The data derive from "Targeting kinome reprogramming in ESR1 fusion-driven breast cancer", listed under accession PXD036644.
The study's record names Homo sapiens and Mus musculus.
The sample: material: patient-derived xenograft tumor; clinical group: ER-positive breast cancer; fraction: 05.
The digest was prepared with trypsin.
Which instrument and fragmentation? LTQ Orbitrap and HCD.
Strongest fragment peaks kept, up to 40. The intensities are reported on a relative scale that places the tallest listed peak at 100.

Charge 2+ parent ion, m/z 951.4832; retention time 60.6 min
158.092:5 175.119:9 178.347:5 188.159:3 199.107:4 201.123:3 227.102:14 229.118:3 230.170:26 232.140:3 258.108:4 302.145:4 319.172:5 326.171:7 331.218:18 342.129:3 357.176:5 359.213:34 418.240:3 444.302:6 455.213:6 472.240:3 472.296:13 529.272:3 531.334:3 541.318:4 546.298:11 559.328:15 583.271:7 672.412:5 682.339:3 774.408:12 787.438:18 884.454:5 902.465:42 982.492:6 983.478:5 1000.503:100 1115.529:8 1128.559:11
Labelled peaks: 175.119 (y1+ +R), 232.140 (y2+ +G), 319.172 (y3+ +S), 418.240 (y4+ +V), 546.298 (y5+ +Q), 774.408 (y7+ +VE), 1000.503 (y9+ +PE), 1115.529 (y10+ +D), 359.213 (b1+ +[+229.1629]-E), 472.296 (b2+ +L), 559.328 (b3+ +S), 672.412 (b4+ +L), 787.438 (b5+ +D), 902.465 (b6+ +D), 1128.559 (b8+ +PE), 158.092 (y1-NH3+), 302.145 (y3-NH3+), 529.272 (y5-NH3+), 982.492 (y9-H2O+), 983.478 (y9-NH3+), 541.318 (b3-H2O+), 884.454 (b6-H2O+), 331.218 (a1+), 444.302 (a2+), 531.334 (a3+), 199.107 (internal PE-CO), 201.123 (internal LS), 227.102 (internal PE), 229.118 (internal LD), 258.108 (internal EQ), 326.171 (internal PEV), 342.129 (internal DPE), 357.176 (internal VEQ), 455.213 (internal PEVE), 583.271 (internal PEVEQ), 682.339 (internal PEVEQV), 230.170 (intact tag)
First choice: [+229.1629]-ELSLDDPEVEQVSGR
Conf.: 0.99
PTMs: a TMT 6/10/11-plex tag on the N-terminus | Molecular formula: C77[13C]4H133N20[15N]O31 | Precursor error: -3.3 ppm | Share of listed intensity explained: 97% | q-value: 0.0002 | From protein: Alanyl-tRNA editing protein Aarsd1 (AARSD1, Q9BTE6) | Protein positions: 172-186 | Measured neutral mass: 1900.952 Da | Residues whose order the peaks leave open: P7-E8, V9-E10